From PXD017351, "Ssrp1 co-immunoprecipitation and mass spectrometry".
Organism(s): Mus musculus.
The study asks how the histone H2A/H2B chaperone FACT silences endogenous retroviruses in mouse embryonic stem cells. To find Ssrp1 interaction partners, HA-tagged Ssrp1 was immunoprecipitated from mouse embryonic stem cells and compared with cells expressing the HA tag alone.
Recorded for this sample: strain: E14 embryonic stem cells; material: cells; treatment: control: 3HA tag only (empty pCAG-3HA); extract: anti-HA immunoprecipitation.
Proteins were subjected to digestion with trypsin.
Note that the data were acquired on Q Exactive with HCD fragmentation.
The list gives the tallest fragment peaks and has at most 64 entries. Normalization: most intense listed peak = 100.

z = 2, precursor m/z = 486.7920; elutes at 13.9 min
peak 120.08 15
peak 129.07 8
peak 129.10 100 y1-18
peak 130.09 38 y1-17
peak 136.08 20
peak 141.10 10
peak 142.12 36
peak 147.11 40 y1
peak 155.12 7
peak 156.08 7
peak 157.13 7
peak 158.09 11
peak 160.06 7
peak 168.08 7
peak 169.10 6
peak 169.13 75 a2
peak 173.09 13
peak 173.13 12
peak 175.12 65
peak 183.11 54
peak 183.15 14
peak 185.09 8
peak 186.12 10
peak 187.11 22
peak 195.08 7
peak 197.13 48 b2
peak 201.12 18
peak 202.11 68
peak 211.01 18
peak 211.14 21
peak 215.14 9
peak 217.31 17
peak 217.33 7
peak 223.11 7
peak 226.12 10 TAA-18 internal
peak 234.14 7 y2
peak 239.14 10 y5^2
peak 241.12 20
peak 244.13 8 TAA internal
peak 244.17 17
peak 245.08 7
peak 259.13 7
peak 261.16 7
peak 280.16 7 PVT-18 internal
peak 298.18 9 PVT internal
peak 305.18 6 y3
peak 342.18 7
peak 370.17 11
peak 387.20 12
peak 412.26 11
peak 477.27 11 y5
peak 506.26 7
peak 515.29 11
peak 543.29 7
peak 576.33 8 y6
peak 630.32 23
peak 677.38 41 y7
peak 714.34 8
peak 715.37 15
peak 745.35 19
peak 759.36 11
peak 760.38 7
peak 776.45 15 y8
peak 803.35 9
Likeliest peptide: VPVTVTAASK (99%)
Elemental formula: C43H77N11O14
Precursor mass error: +4.4 ppm
Explained intensity: 37%
Cleavages seen: 7 of 9
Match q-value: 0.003
From protein: G2/mitotic-specific cyclin-B1 (Ccnb1, P24860)
Protein positions: 27-36
Order taken from the database: V1-P2, T6-A7